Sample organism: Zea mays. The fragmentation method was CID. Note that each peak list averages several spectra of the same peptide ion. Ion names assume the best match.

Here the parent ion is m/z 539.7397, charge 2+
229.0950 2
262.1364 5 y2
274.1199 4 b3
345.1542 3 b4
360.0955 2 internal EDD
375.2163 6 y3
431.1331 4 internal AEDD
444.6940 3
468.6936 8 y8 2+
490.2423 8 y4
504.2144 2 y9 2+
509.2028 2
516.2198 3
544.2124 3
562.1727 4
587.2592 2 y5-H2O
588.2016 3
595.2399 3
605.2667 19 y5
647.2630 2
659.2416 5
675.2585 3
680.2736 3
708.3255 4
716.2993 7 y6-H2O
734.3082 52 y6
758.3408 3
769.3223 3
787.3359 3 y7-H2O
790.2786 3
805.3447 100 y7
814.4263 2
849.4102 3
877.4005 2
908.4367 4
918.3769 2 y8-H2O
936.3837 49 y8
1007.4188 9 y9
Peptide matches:
#1 AAMAEDDLDK [high, 99%]
Mods: none
Formula: C43H71N11O19S
Intensity explained: 83%
Order not fixed by the main ion series: D9-K10